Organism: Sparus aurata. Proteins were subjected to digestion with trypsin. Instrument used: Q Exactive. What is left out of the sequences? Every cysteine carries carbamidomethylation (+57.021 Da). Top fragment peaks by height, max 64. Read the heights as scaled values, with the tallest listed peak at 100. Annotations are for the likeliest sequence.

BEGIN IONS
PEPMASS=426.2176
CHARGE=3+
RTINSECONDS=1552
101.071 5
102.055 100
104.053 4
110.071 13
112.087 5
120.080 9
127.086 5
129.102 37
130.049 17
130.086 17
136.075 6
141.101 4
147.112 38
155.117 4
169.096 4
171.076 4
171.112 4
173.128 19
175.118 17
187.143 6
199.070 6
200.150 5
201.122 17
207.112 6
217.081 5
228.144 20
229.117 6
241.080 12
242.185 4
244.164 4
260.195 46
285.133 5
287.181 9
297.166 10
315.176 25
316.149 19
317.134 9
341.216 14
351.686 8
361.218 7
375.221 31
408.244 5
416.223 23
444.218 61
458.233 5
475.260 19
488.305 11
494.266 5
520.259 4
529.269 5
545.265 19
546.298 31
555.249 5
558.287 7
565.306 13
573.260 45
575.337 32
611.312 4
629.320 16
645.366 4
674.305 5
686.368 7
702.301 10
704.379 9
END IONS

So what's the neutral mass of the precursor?
First m/z − 1.00728, then × 3: 1275.631 Da.

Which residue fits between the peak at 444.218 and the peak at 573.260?
The interval measures 129.042 and matches glutamate (E), residue mass 129.043.

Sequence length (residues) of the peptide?
11 residues long.

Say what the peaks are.
Imm-E: 102.055
Imm-R-NH3: 112.087
y1-H2O: 129.102
y1-NH3: 130.086
y1: 147.112
internal SI-CO: 173.128
internal SE-H2O: 199.070
a2: 200.150
internal SI: 201.122
internal SE: 217.081
b2: 228.144
internal ID: 229.117
y2-H2O: 242.185
y2: 260.195
a3: 287.181
b3-H2O: 297.166
b3: 315.176
internal SID: 316.149
y3: 375.221
a4: 416.223
b4: 444.218
y4: 488.305
a5: 545.265
b5-H2O: 555.249
b5: 573.260
y5: 575.337
a6: 674.305
y6-H2O: 686.368
b6: 702.301
y6: 704.379

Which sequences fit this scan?
RASEEESIDLK
Confidence: secure